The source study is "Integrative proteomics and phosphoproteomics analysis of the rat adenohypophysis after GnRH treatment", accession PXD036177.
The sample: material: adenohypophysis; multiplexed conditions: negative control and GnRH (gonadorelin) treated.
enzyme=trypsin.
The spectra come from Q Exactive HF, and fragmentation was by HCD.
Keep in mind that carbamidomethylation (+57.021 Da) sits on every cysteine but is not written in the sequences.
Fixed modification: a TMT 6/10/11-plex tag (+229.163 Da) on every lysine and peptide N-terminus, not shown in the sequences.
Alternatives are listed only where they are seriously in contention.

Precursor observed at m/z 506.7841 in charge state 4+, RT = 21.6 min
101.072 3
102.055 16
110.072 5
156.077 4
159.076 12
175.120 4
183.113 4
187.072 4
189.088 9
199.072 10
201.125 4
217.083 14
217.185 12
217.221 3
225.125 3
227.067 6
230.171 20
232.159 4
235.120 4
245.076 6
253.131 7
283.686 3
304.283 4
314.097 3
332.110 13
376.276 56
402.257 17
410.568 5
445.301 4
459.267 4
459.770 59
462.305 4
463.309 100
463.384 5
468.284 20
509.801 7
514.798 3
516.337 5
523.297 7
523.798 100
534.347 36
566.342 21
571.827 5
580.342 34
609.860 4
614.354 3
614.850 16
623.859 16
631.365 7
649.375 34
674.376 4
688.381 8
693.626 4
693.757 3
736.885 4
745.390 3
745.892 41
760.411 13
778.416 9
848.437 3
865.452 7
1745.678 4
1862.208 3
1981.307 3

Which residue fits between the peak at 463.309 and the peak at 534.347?
The step is 71.038; alanine (A) has residue mass 71.037 and matches it.

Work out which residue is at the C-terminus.
K (lysine).

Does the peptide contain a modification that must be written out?
Nope.

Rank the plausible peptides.
1) ESKDQLSEDASK | very strong, 99%

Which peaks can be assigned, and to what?
y2: 463.309
b5^2: 523.798
b4^2: 459.770
y1: 376.276
b9^2: 745.892
y3: 534.347
y4: 649.375
b6^2: 580.342
whole tag: 230.171
b3^2: 402.257
b7-H2O^2: 614.850
E immonium: 102.055
b7^2: 623.859
int SE: 217.083
int SED: 332.110
y5-H2O: 760.411
int AS: 159.076
int SE-H2O: 199.072
int SE-CO: 189.088
y5: 778.416
b8^2: 688.381
y4-H2O: 631.365
y6: 865.452
int ED-H2O: 227.067
int ED: 245.076
b6-NH3^2: 571.827
y3-H2O: 516.337
b9-H2O^2: 736.885
y2-H2O: 445.301
int DA: 187.072
int LS: 201.125
y2^2: 232.159
int LS-H2O: 183.113
Q immonium: 101.072
int SED-H2O: 314.097
b5-H2O^2: 514.798

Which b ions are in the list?
b3, b4, b5, b6, b7, b8 and b9.

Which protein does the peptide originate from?
Secretogranin-2 (Scg2, P10362), residues 300 to 311; the same sequence is also encoded elsewhere (other genes: 1).

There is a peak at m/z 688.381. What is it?
What appears at m/z 688.381 is b8^2, namely the first 8 residues (ESKDQLSE), charge 2+.

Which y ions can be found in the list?
y1, y2, y3, y4, y5 and y6.